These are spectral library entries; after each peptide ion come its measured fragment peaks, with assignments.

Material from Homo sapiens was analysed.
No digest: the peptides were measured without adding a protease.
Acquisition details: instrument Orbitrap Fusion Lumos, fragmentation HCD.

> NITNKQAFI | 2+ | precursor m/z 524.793
110.071  3
120.081  31 "imm(F)"
129.102  6
132.102  13 "y1"
136.076  3
141.102  4
155.118  7
166.086  2
171.076  3
173.092  3
173.128  1
183.113  9
189.087  3
191.118  2 "internal AF-CO"
200.104  2 "internal QA"
200.139  100 "a2"
201.087  2
201.124  4
205.097  8
207.098  8
211.108  1 "b2-NH3"
216.098  2 "internal TN"
219.113  2 "internal AF"
228.134  20 "b2"
233.165  2
243.145  2 "internal NK"
258.145  2
273.160  2
279.170  15 "y2"
284.161  2
300.192  1
311.171  2 "b3-H2O"
318.181  9
320.182  1
327.166  2
328.198  3 "internal KQA"
329.182  4 "b3"
341.679  1 "b6-NH3++"
344.193  5 "internal TNK"
347.171  2 "internal QAF"
371.204  1 "internal NKQ"
377.195  2 "b7-NH3++"
385.712  3 "b7++"
387.203  6
395.239  1
405.213  7
425.214  2 "b4-H2O"
436.244  2
436.737  2
442.244  3 "internal NKQA"
443.222  1 "b4"
445.248  1
450.236  1 "b8-H2O++"
454.241  3
455.223  2
460.255  2 "y4-H2O"
470.237  2
472.252  11 "internal TNKQ"
475.267  5 "internal KQAF"
478.266  3 "y4"
488.251  3
506.263  3
515.294  1
515.788  1 "p-H2O++"
543.289  20
571.322  3 "b5"
588.352  1
589.307  4
595.321  1
606.362  7 "y5"
645.338  2
656.373  1
662.363  6
666.357  3
672.346  2
673.331  6
681.368  3 "b6-H2O"
682.357  2 "b6-NH3"
685.882  2
686.384  2
690.357  20
699.379  7 "b6"
716.308  2
720.405  10 "y6"
736.363  2
742.423  1 "a7"
752.405  2 "b7-H2O"
753.390  7 "b7-NH3"
770.416  26 "b7"
785.430  2
786.418  2
803.442  5 "y7-H2O"
804.430  6 "y7-NH3"
813.426  3
821.452  58 "y7"
900.462  4 "b8-NH3"
917.485  8 "b8"
926.509  2
944.520  10
1017.549  2
Est. probability: 0.99

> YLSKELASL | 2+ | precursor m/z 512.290
110.071  6
120.081  15
129.102  18
132.102  47 "y1"
136.076  100 "imm(Y)"
143.118  4
149.023  5
155.118  3
157.097  4
157.133  6 "internal LA-CO"
159.076  7 "internal AS"
171.113  3
173.092  5
173.129  15
178.215  6
183.149  4
184.073  3
184.144  3
185.092  9
185.128  3 "internal LA"
187.108  8
187.144  6
188.071  3
198.123  3 "internal SK-H2O"
199.180  7
201.087  3
201.123  14 "y2-H2O"
215.139  9 "internal EL-CO"
216.133  6 "internal SK"
219.134  63 "y2"
226.118  3
227.102  3
227.176  7
228.134  3
229.118  3
240.134  3
243.134  5 "internal EL"
249.160  100 "a2"
267.109  3
269.161  3
277.155  21 "b2"
286.176  3
290.171  3 "y3"
298.176  4
302.150  6
306.146  3
314.171  3 "internal ELA"
316.187  19
327.166  4 "internal SKE-H2O"
345.176  7 "internal SKE"
348.122  3
353.711  3
366.178  3
382.135  5
383.192  3
389.228  4
401.203  4 "internal ELAS"
416.214  3
433.284  3
442.265  7 "internal KELA"
458.262  11 "internal LSKE"
470.261  4
479.259  3
481.205  8
494.353  3
495.220  5
501.303  6
502.734  3
503.243  3
529.298  28
571.346  3
580.307  3
582.304  3
594.288  10
598.318  9
603.315  4 "b5-H2O"
608.303  20
616.330  16
621.325  8 "b5"
642.381  6 "y6-H2O"
660.392  4 "y6"
679.376  4
692.361  4
706.414  3 "a6"
707.372  43
711.402  3
729.413  22 "y7-H2O"
734.414  8 "b6"
744.375  4
747.425  90 "y7"
760.433  3
787.437  6 "b7-H2O"
805.445  20 "b7"
808.436  5
842.494  3 "y8-H2O"
860.511  16 "y8"
873.444  7
874.466  14 "b8-H2O"
891.453  5
892.474  16 "b8"
Est. probability: 0.99